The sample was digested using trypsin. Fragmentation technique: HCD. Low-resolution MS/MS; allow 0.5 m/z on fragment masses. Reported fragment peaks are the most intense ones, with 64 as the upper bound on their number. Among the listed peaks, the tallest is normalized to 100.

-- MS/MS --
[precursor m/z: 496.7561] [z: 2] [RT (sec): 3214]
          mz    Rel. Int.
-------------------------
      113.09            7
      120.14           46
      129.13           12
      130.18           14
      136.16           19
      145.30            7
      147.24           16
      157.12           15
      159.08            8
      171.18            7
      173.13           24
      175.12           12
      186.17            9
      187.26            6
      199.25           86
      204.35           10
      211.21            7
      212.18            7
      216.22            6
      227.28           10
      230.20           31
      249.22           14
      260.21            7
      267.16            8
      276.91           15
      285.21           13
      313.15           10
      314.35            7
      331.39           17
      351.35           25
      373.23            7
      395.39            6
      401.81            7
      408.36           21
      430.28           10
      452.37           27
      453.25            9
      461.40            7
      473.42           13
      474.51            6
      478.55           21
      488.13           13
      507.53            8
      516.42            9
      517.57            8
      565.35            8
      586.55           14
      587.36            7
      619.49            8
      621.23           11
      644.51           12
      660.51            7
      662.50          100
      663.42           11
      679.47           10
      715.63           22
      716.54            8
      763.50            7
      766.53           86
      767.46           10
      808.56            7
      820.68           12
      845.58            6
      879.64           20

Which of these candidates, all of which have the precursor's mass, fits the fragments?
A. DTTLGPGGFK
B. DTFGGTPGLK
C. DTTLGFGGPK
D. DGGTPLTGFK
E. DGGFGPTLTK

D, i.e. DGGTPLTGFK. Totals of matched b and y ions: 4 for A, 3 for B, 2 for C, 10 for D and 5 for E.

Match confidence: 0.99
Ions assigned: y1 (147.24) | y3 (351.35) | y4 (452.37) | y5 (565.35) | y6 (662.50) | y7 (763.50) | y8 (820.68) | b2 (173.13) | b3 (230.20) | b4 (331.39) | y1-H2O (129.13) | y1-NH3 (130.18) | y6-H2O (644.51) | y8-H2O²⁺ (401.81) | b3-H2O (212.18) | b4-H2O (313.15) | a2 (145.30) | precursor-H2O²⁺ (488.13) | F immonium (120.14) | y4 isotope (453.25) | y6 isotope (663.42)